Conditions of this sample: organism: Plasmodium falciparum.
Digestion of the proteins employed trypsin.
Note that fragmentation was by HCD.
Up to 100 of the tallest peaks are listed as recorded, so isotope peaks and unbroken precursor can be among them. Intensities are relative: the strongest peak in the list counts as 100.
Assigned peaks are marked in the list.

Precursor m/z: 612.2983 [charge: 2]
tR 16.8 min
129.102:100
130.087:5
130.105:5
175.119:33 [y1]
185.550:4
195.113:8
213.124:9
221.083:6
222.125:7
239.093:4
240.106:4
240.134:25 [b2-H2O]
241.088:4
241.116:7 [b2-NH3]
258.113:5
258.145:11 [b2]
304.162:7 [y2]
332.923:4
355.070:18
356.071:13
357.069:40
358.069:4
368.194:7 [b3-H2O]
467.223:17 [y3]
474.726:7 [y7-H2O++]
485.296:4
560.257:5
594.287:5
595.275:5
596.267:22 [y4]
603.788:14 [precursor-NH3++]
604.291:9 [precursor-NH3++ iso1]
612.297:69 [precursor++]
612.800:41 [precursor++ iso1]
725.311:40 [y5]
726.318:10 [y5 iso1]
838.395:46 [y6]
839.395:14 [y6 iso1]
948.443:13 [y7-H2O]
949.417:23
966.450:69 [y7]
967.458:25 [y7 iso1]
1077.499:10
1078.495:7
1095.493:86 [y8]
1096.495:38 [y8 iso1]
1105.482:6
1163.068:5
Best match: KEQLEEYER
How sure: 0.99
Modifications: none
Calculated monoisotopic mass: 1222.5830 Da
Error: -0.8 ppm
Matched intensity: 66%
Cleavages seen: 8 of 8
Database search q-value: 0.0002
Measured neutral mass: 1222.582 Da
Residues whose order the peaks leave open: none